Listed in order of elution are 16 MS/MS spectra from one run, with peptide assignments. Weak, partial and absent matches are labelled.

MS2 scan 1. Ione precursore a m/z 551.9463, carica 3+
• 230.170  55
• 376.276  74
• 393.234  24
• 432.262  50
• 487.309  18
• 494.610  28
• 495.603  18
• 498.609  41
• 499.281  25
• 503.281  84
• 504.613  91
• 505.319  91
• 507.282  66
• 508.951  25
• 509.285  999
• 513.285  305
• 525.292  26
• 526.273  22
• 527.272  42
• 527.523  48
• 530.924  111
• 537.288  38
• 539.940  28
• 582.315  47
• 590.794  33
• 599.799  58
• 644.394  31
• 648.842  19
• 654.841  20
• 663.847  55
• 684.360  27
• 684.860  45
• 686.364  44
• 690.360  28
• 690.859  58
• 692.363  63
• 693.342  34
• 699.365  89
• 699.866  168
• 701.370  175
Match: (+229.16)-YGSSS(+79.97)TTREK(+229.16) (confidence 0.55) / (+229.16)-YGSS(+79.97)STTREK(+229.16) (confidence 0.40)
Same sequence; the site is what is uncertain.
Fragment matches (best match): [(376.28, "y1"), (505.32, "y2"), (432.26, "y5++"), (393.23, "b1"), (537.29, "b3"), (487.31, "y2-H2O"), (644.39, "y3-NH3"), (582.32, "y9-H3PO4++"), (693.34, "b5-H3PO4"), (526.27, "b8-H3PO4++"), (590.79, "b9-H3PO4++"), (230.17, "intact tag")]

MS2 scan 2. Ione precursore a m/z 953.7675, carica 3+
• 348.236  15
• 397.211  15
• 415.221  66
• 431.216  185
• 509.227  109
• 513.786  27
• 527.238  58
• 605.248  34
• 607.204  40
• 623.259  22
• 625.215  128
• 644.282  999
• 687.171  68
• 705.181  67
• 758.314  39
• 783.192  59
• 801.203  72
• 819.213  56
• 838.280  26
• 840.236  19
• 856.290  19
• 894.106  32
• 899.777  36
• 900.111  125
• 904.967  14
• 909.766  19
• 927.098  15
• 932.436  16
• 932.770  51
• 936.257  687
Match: (+229.16)-NQNS(+79.97)FVM(+15.99)NNETNDHNENRK(+229.16) (confidence 0.45) / (+229.16)-NQNSFVM(+15.99)NNET(+79.97)NDHNENRK(+229.16) (confidence 0.15)
Same sequence; the site is what is uncertain.
Fragment matches (best match): [(513.79, "y6++"), (932.44, "precursor-CH4SO+++"), (932.77, "precursor-CH4SO+++ isotope")]

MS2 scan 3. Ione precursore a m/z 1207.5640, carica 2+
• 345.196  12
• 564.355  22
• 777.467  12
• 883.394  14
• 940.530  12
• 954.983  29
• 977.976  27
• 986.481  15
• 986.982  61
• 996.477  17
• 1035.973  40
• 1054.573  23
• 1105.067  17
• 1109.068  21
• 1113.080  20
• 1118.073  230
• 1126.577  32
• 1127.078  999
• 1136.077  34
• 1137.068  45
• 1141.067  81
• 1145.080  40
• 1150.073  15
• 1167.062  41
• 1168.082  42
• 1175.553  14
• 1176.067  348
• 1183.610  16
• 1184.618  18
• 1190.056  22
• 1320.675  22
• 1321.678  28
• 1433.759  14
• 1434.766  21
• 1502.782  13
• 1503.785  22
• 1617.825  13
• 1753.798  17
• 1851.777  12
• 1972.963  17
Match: (+229.16)-DAHM(+15.99)NS(+79.97)LHENYNVSTK(+229.16) (confidence 0.90)
Bonds covered: 8 of 15
Fragment matches: [(564.36, "y3"), (777.47, "y5"), (940.53, "y6"), (1054.57, "y7"), (1183.61, "y8"), (1320.68, "y9"), (1433.76, "y10"), (345.20, "b1"), (1502.78, "y11-H3PO4"), (986.48, "y15-H3PO4++"), (883.39, "b6-H3PO4"), (996.48, "b7-H3PO4"), (1184.62, "y8 isotope"), (1321.68, "y9 isotope"), (1434.77, "y10 isotope"), (1503.79, "y11-H3PO4 isotope")]

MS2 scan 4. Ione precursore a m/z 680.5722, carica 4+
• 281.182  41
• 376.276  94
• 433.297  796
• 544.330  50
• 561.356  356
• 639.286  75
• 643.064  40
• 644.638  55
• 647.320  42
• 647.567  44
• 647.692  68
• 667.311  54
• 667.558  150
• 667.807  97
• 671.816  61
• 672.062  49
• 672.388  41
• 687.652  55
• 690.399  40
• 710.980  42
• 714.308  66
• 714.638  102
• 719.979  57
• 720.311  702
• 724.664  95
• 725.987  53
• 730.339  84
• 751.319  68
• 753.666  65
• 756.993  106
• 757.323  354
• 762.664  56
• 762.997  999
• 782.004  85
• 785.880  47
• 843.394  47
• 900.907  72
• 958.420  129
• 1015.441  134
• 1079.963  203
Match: (+229.16)-K(+229.16)RVSS(+79.97)DDEDDDDNEQGK(+229.16) (confidence 0.60) / (+229.16)-K(+229.16)RVS(+79.97)SDDEDDDDNEQGK(+229.16) (confidence 0.35)
Same sequence; the site is what is uncertain.
Fragment matches (best match): [(376.28, "y1"), (433.30, "y2"), (561.36, "y3"), (281.18, "y3++"), (690.40, "y4"), (785.88, "b9++"), (843.39, "b10++"), (900.91, "b11++"), (958.42, "b12++"), (639.29, "b12+++"), (1015.44, "b13++"), (1079.96, "b14++"), (720.31, "b14+++"), (763.00, "b15+++"), (782.00, "b16+++"), (544.33, "y3-NH3"), (672.39, "y4-H2O")]

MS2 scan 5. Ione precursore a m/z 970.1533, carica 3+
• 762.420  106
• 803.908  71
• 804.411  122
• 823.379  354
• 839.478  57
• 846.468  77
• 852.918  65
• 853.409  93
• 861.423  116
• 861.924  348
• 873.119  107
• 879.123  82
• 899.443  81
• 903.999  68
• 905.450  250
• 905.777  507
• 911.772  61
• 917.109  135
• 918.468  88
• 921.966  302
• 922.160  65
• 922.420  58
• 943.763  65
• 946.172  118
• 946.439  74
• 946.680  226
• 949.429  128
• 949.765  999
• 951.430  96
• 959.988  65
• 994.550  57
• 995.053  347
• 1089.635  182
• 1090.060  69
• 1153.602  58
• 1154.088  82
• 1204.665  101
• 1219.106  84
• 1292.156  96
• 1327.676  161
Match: (+229.16)-NYSNDIS(+79.97)EK(+229.16)DDLTIQEEK(+229.16) (confidence 0.90)
Bonds covered: 4 of 17
Fragment matches: [(762.42, "y4"), (1089.64, "y7"), (1204.67, "y8"), (823.38, "b5"), (994.55, "y13-H3PO4++"), (918.47, "b6-H2O"), (803.91, "b10-H3PO4++"), (861.42, "b11-H3PO4++"), (1153.60, "b16-H3PO4++"), (804.41, "b10-H3PO4++ isotope")]

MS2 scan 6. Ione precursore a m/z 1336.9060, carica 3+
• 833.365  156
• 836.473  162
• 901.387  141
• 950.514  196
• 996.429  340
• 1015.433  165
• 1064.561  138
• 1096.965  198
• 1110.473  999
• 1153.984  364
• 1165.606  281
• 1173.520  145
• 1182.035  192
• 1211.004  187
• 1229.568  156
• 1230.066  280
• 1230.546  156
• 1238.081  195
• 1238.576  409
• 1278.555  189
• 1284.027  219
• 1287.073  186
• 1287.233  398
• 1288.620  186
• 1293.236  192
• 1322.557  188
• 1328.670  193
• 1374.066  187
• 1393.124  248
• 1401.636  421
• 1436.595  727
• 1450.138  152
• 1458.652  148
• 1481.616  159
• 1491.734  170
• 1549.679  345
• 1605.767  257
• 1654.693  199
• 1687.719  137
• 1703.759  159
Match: (+229.16)-DNENMYNPNDIHNNNYNNYYTNNYS(+79.97)VEK(+229.16) (confidence 0.90)
Bonds covered: 6 of 27
Fragment matches: [(1703.76, "y11"), (1287.07, "y18++"), (1450.14, "y21++"), (833.37, "b5"), (996.43, "b6"), (1110.47, "b7"), (1436.60, "b10"), (1549.68, "b11"), (836.47, "y5-H3PO4"), (950.51, "y6-H3PO4"), (1064.56, "y7-H3PO4"), (1165.61, "y8-H3PO4"), (1328.67, "y9-H3PO4"), (1491.73, "y10-H3PO4"), (1605.77, "y11-H3PO4"), (1238.08, "y18-H3PO4++"), (1278.56, "y18-NH3++"), (1238.58, "y18-H3PO4++ isotope")]

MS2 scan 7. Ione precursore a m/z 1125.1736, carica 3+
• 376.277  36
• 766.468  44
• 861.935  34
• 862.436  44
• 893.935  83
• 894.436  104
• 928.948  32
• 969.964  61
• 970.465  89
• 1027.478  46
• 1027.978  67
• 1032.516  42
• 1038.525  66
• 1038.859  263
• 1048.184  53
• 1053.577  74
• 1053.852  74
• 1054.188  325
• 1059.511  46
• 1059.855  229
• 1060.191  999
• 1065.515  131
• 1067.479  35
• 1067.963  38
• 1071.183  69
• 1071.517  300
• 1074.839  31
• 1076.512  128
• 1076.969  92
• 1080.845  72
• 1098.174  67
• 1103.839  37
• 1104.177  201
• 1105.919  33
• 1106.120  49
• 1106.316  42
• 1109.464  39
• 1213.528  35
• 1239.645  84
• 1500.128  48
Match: (+229.16)-ESENM(+15.99)TFETK(+229.16)DS(+79.97)T(+79.97)DAGTEYNIK(+229.16) (confidence 0.75) / (+229.16)-ESENM(+15.99)TFET(+79.97)K(+229.16)DS(+79.97)TDAGTEYNIK(+229.16) (confidence 0.05)
Same sequence; the site is what is uncertain.
Fragment matches (best match): [(376.28, "y1"), (766.47, "y4"), (1053.58, "y7"), (1239.65, "y9"), (1213.53, "b8"), (893.94, "b11++"), (1103.84, "precursor-CH4SO+++"), (894.44, "b11++ isotope")]

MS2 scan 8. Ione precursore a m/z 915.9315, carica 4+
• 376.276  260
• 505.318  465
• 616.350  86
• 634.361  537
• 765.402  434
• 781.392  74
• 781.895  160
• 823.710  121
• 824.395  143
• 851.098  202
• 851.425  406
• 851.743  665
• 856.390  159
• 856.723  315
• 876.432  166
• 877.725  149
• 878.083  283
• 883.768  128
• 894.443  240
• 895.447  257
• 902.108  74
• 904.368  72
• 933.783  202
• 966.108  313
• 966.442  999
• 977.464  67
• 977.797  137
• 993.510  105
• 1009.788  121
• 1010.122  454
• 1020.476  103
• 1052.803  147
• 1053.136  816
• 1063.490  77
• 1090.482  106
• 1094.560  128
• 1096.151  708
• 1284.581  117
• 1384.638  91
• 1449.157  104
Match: (+229.16)-NK(+229.16)NS(+79.97)DK(+229.16)S(+79.97)ETNDEEEVTVEMEEK(+229.16) (confidence 0.50) / (+229.16)-NK(+229.16)NS(+79.97)DK(+229.16)SET(+79.97)NDEEEVTVEMEEK(+229.16) (confidence 0.20) / (+229.16)-NK(+229.16)NSDK(+229.16)S(+79.97)ET(+79.97)NDEEEVTVEMEEK(+229.16) (confidence 0.15)
Same sequence; the site is what is uncertain.
Fragment matches (best match): [(376.28, "y1"), (505.32, "y2"), (634.36, "y3"), (765.40, "y4"), (894.44, "y5"), (993.51, "y6"), (1094.56, "y7"), (856.39, "b15+++"), (966.11, "b18+++"), (1009.79, "b19+++"), (1052.80, "b20+++"), (616.35, "y3-H2O"), (876.43, "y5-H2O"), (856.72, "b15+++ isotope"), (895.45, "y5 isotope"), (966.44, "b18+++ isotope")]

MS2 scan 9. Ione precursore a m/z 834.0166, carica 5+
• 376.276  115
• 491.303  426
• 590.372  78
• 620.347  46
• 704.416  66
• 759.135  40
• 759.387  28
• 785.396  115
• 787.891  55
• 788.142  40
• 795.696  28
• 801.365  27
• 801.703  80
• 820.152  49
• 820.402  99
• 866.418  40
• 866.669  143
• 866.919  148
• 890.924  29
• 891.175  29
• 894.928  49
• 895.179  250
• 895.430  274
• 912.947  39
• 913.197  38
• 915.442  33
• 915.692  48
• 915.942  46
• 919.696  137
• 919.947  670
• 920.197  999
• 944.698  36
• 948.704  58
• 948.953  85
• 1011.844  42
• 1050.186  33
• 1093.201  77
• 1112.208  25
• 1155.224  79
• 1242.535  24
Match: (+229.16)-SLHLK(+229.16)ET(+79.97)PK(+229.16)DENEEEEENLDEGENVDK(+229.16) (confidence 0.45) / (+229.16)-S(+79.97)LHLK(+229.16)ETPK(+229.16)DENEEEEENLDEGENVDK(+229.16) (confidence 0.15)
Same sequence; the site is what is uncertain.
Fragment matches (best match): [(376.28, "y1"), (491.30, "y2"), (590.37, "y3"), (704.42, "y4"), (801.37, "y12-H2O++")]

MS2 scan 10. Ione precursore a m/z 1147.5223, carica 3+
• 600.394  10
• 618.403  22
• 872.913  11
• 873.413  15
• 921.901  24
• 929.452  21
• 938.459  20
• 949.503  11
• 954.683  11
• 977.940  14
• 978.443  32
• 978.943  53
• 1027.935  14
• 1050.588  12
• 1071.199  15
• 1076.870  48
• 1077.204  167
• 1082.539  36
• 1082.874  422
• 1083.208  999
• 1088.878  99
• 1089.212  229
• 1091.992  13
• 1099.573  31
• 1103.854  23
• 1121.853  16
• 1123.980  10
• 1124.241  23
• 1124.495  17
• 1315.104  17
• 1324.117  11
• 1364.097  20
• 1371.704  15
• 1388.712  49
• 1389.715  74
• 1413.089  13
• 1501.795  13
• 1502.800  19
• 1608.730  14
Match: (+229.16)-ERC(+57.02)ES(+79.97)SFYRS(+79.97)FTLPENVSEDEIK(+229.16) (confidence 0.10) / (+229.16)-ERC(+57.02)ESSFYRS(+79.97)FT(+79.97)LPENVSEDEIK(+229.16) (confidence 0.10) / (+229.16)-ERC(+57.02)ESS(+79.97)FYRS(+79.97)FTLPENVSEDEIK(+229.16) (confidence 0.10) / (+229.16)-ERC(+57.02)ES(+79.97)S(+79.97)FYRSFTLPENVSEDEIK(+229.16) (confidence 0.10)
Same sequence; the site is what is uncertain.
Fragment matches (best match): [(618.40, "y3"), (949.50, "y6"), (1388.71, "y10"), (1501.80, "y11"), (600.39, "y3-H2O"), (1371.70, "y10-NH3"), (873.41, "b5-H3PO4"), (977.94, "b13-H3PO4++"), (978.44, "b13-H3PO4++ isotope"), (978.94, "b13-H3PO4++ 2nd isotope"), (1389.72, "y10 isotope"), (1502.80, "y11 isotope")]

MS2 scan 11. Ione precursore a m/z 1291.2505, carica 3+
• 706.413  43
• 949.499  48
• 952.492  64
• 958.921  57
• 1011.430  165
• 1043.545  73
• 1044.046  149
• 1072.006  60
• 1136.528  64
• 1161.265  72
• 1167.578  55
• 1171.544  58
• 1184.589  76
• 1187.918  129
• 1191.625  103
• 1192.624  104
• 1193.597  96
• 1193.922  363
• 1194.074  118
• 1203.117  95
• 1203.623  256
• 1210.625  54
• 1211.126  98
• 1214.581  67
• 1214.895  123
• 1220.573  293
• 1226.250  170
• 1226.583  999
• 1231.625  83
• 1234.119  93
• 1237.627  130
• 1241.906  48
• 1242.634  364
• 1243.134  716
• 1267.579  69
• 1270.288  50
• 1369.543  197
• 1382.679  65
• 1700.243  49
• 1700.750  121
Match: (+229.16)-EEMNYDENDNRYILLES(+79.97)QDIENEC(+57.02)GLK(+229.16) (confidence 0.60)
Fragment matches: [(706.41, "y4"), (949.50, "y6"), (1191.63, "y8"), (1011.43, "b6"), (1369.54, "b9"), (1203.12, "y18-H3PO4++"), (1192.62, "y8 isotope"), (1203.62, "y18-H3PO4++ isotope")]

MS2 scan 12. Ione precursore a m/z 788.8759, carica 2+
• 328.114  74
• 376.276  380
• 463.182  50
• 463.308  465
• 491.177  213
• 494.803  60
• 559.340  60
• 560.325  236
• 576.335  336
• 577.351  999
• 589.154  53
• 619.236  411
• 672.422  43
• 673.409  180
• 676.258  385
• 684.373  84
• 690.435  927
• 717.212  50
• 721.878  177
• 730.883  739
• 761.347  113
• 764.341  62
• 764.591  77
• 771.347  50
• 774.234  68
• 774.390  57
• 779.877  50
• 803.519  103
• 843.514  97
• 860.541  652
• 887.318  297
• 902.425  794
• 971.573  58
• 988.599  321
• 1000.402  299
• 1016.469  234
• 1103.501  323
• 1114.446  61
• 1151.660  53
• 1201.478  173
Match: (+42.01)-S(+79.97)SEYQGLLNSK(+229.16) (confidence 0.85) / (+42.01)-SS(+79.97)EYQGLLNSK(+229.16) (confidence 0.10)
Same sequence; the site is what is uncertain.
Bonds covered: 9 of 10
Fragment matches (best match): [(376.28, "y1"), (463.31, "y2"), (577.35, "y3"), (690.44, "y4"), (803.52, "y5"), (860.54, "y6"), (988.60, "y7"), (494.80, "y7++"), (1151.66, "y8"), (576.34, "y8++"), (684.37, "y10++"), (589.15, "b4"), (717.21, "b5"), (774.23, "b6"), (887.32, "b7"), (1000.40, "b8"), (1114.45, "b9"), (1201.48, "b10"), (559.34, "y3-H2O"), (560.33, "y3-NH3"), (672.42, "y4-H2O"), (673.41, "y4-NH3"), (843.51, "y6-NH3"), (971.57, "y7-NH3"), (328.11, "b3-H3PO4"), (491.18, "b4-H3PO4"), (619.24, "b5-H3PO4"), (676.26, "b6-H3PO4"), (902.43, "b8-H3PO4"), (1016.47, "b9-H3PO4"), (1103.50, "b10-H3PO4"), (779.88, "precursor-H2O++")]

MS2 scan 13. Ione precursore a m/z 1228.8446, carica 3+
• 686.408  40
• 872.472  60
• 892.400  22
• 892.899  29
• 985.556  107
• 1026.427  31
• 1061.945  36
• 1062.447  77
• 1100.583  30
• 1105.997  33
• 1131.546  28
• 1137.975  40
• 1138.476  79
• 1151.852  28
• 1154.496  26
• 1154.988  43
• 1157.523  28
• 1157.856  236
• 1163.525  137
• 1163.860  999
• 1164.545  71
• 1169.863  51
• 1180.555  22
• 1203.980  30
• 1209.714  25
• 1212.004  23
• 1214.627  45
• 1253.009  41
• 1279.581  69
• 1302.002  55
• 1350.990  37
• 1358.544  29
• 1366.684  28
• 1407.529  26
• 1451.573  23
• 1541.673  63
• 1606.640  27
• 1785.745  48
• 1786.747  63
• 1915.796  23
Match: (+229.16)-IYNHEYDDFDEDEHAS(+79.97)T(+79.97)NDLGEFYK(+229.16) (confidence 0.90)
Bonds covered: 11 of 24
Fragment matches: [(686.41, "y3"), (872.47, "y5"), (985.56, "y6"), (1100.58, "y7"), (1214.63, "y8"), (1164.55, "b7"), (1279.58, "b8"), (1541.67, "b10"), (1785.75, "b12"), (1026.43, "b14++"), (1061.95, "b15++"), (1154.50, "y17-H3PO4++"), (1212.00, "y18-H3PO4++"), (1062.45, "b15++ isotope"), (1154.99, "y17-H3PO4++ isotope"), (1786.75, "b12 isotope")]

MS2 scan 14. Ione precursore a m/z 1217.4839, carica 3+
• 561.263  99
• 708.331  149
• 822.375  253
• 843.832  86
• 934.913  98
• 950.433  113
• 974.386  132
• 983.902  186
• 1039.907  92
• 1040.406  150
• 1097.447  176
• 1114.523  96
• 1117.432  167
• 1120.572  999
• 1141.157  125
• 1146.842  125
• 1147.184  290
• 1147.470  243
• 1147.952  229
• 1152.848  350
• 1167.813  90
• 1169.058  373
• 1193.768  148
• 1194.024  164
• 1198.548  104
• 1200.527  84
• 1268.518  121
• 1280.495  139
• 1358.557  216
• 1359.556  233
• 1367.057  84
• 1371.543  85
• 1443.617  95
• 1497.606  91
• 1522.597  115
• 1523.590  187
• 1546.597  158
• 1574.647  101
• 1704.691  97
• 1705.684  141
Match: (+229.16)-S(+79.97)QNNASGENFSQMNFYNQYS(+79.97)GANFEQER (confidence 0.50) / (+229.16)-SQNNAS(+79.97)GENFSQMNFYNQYS(+79.97)GANFEQER (confidence 0.35)
Same sequence; the site is what is uncertain.
Fragment matches (best match): [(561.26, "y4"), (708.33, "y5"), (822.38, "y6"), (950.43, "y8"), (1117.43, "y9"), (1280.50, "y10"), (1522.60, "y12"), (1097.45, "b8"), (1358.56, "b10"), (1704.69, "b13"), (1497.61, "y25-H2O++"), (1359.56, "b10 isotope"), (1523.59, "y12 isotope"), (1705.68, "b13 isotope")]

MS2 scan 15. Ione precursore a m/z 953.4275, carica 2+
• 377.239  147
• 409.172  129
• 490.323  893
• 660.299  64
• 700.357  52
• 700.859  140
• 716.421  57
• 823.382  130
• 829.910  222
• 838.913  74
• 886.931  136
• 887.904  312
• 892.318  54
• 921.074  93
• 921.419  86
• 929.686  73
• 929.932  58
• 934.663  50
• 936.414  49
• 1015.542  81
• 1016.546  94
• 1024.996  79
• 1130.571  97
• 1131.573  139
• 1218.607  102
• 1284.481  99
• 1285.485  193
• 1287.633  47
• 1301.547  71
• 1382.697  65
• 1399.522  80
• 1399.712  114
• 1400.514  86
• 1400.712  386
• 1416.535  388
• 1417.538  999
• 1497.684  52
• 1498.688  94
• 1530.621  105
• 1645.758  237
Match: (+229.16)-FIPENNADS(+79.97)SIFEN (confidence 0.50) / (+229.16)-FIPENNADSS(+79.97)IFEN (confidence 0.40)
Same sequence; the site is what is uncertain.
Fragment matches (best match): [(409.17, "y3"), (1416.54, "y12"), (377.24, "b1"), (490.32, "b2"), (716.42, "b4"), (1015.54, "b7"), (1130.57, "b8"), (1497.68, "b11"), (1399.71, "b11-H3PO4"), (1016.55, "b7 isotope"), (1498.69, "b11 isotope")]

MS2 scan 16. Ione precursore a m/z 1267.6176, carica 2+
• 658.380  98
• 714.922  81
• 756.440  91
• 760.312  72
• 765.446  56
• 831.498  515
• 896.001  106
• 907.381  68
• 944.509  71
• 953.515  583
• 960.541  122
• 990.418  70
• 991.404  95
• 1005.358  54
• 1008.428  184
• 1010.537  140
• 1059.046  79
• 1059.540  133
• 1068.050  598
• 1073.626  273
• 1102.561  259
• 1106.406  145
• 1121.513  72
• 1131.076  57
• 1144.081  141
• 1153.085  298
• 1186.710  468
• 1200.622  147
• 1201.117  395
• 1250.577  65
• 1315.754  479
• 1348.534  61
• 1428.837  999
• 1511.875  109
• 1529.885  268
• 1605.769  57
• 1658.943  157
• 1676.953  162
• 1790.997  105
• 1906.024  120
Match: (+229.16)-EK(+229.16)DEIIEITFNDNDS(+79.97)TI (confidence 0.95)
Bonds covered: 12 of 16
Fragment matches: [(1005.36, "y8"), (1106.41, "y9"), (1348.53, "y11"), (831.50, "b3"), (960.54, "b4"), (1073.63, "b5"), (1186.71, "b6"), (1315.75, "b7"), (1428.84, "b8"), (714.92, "b8++"), (1529.89, "b9"), (765.45, "b9++"), (1676.95, "b10"), (1791.00, "b11"), (896.00, "b11++"), (1906.02, "b12"), (953.52, "b12++"), (1010.54, "b13++"), (1068.05, "b14++"), (760.31, "y7-H3PO4"), (907.38, "y8-H3PO4"), (1008.43, "y9-H3PO4"), (1121.51, "y10-H3PO4"), (1605.77, "y14-H3PO4"), (1511.88, "b9-H2O"), (756.44, "b9-H2O++"), (1658.94, "b10-H2O"), (944.51, "b12-H2O++"), (1059.05, "b14-H2O++"), (1059.54, "b14-NH3++"), (1102.56, "b15-H3PO4++"), (1153.09, "b16-H3PO4++")]

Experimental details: Organism: Plasmodium falciparum 3D7. The protease used was trypsin. Spectra were acquired by CID fragmentation; the instrument was Orbitrap Eclipse.